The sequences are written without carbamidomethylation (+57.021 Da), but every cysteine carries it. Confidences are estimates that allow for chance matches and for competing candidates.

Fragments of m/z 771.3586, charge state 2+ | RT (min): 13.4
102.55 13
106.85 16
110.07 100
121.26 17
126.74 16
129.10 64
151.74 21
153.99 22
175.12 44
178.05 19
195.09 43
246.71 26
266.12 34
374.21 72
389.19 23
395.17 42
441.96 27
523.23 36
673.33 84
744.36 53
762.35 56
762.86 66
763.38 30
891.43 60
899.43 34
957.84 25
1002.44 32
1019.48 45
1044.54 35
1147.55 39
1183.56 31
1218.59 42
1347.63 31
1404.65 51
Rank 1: HGEAQQFAPSDAQR (prob. 0.99)
Elemental formula: C64H96N22O23 | Calculated mass: 1540.7019 Da | Error: +0.5 ppm | Backbone bonds with an ion: 10 of 13 | Protein: Phosphohistidine phosphatase (VC_2070, Q9KQD0) | Location: 10-23 | Observed mass: 1540.703 Da
Fragment annotation: y1 at 175.12; y3 at 374.21; y6 at 673.33; y7 at 744.36; y8 at 891.43; y9 at 1019.48; y10 at 1147.55; y11 at 1218.59; y12 at 1347.63; y13 at 1404.65; b2 at 195.09; b4 at 395.17; b5 at 523.23; parent-H2O^2 at 762.35; imm(H) at 110.07

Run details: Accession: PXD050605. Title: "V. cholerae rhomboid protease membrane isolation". Organism: Vibrio cholerae O1 biovar El Tor str. N16961. The sample: strain: N16961; material: membrane fraction; fraction: gel band 10. The digest was prepared with trypsin. MS used: Orbitrap Fusion Lumos.